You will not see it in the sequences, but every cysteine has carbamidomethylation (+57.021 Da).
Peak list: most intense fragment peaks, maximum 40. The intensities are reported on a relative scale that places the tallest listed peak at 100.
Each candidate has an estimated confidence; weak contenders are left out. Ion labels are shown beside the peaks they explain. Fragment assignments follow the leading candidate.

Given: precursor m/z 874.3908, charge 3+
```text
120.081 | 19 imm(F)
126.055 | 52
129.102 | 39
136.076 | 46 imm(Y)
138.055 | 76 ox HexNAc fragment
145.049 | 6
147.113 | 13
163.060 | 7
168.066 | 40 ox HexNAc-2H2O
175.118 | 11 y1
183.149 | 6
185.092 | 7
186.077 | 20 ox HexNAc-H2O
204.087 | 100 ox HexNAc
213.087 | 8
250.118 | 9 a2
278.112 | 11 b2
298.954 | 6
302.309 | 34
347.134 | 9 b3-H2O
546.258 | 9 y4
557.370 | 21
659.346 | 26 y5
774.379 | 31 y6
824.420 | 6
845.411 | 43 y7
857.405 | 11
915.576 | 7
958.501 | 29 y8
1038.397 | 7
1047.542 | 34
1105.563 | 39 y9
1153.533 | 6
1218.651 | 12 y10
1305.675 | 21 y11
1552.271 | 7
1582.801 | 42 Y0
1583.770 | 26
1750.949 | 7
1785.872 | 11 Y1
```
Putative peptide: NYSIFLADINQER plus an N-glycan near 1038 Da; its composition is open (good, 90%)

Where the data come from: The sample was prepared from Mus musculus. The sample: material: prostate; treatment: untreated; time: 8 weeks. The peptides result from digestion with trypsin. Fragmentation by HCD; spectra measured on Q Exactive.